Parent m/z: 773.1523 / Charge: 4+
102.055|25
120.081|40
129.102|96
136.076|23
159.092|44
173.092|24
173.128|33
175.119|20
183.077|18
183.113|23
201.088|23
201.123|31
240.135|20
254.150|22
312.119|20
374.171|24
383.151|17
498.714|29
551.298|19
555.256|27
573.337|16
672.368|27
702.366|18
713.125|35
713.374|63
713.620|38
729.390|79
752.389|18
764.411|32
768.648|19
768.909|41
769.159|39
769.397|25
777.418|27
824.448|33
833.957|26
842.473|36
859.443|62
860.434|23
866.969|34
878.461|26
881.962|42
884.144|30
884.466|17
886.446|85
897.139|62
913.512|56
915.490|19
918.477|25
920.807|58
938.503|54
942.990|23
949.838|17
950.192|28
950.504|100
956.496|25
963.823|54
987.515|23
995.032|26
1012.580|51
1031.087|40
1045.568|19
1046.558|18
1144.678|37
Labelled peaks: 102.06 [immonium E]; 120.08 [immonium F]; 129.10 [y1-H2O+]; 159.09 [immonium W]; 173.13 [a2+]; 183.11 [b2-H2O+]; 201.12 [b2+]; 254.15 [b3-H2O+]; 374.17 [PFE internal]; 672.37 [y6+]; 729.39 [y7+]; 768.65 [precursor-H2O++++]; 842.47 [y8+]; 866.97 [y16++]; 913.51 [y9+]; 963.82 [y26+++]; 995.03 [y19++]; 1012.58 [y10+]
Putative peptide: LSAWAERWTGQAPFEFSIVAIGPNGEKK (0.90)
Modifications: none
Chemical formula: C143H213N37O40
Theoretical neutral mass: 3088.5771 Da
Backbone bonds with an ion: 8 of 27
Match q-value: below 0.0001
Order taken from the database: L1-S2, A3-T9, G10-A12, P13-I18, P23-K28

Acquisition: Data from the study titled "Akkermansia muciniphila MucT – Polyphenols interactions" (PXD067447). In terms of species, the sample is from Akkermansia muciniphila ATCC BAA-835. Recorded for this sample: strain: MucT (ATCC BAA-835); material: cells; medium: basal medium; treatment: vehicle control; time: 12 h. Proteins were proteolysed with trypsin. The fragmentation method was HCD, and the measurements were made on Orbitrap Exploris 480.